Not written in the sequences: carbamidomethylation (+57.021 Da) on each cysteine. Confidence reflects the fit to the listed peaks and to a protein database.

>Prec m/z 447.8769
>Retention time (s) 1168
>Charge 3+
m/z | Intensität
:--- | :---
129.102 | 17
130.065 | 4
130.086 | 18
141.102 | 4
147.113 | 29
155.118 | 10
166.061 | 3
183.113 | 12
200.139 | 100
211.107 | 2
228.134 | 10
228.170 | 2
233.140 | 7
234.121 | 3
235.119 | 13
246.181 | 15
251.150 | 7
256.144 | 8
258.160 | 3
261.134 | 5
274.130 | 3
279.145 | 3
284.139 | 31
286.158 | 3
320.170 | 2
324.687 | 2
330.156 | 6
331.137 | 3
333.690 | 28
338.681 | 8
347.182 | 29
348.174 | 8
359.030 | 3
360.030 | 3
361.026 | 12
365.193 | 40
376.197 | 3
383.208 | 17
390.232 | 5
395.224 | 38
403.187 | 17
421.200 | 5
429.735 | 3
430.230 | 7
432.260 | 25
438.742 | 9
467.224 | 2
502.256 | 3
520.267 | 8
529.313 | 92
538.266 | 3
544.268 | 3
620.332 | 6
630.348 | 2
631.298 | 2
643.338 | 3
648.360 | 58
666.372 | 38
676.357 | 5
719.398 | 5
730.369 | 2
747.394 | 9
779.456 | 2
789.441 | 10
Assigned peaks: 648.36 y5-H2O, 666.37 y5, 333.69 y5++, 520.27 y4-H2O, 390.23 y6++, 324.69 y5-H2O++, 779.46 y6
Top hit: ASCDEIKEHPR
Assignment confidence: strong, 85%
Runners-up: other (very weak, 15%)
Modifications: only the fixed ones; Molecular formula: C54H88N18O20S; Theoretical neutral mass: 1340.6143 Da; Explained intensity: 17%; Bonds covered: 2 of 10; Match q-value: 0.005; Source protein: Septin-10 (Septin10, Q8C650); Location: 2-12; Measured neutral mass: 1340.609 Da; Residues whose order the peaks leave open: A1-E5, K7-R11
Likely co-fragmented peptide: NIHPWVK (2+, m/z 447.25): 147.11 y1, 228.13 b2, 246.18 y2, 365.19 b3, 432.26 y3, 529.31 y4, 747.39 b6

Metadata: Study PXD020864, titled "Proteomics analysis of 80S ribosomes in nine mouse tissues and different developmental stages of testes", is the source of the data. The sample derives from Mus musculus. The peptides result from digestion with trypsin. Fragmentation was carried out by HCD, with Orbitrap Fusion Lumos as the instrument.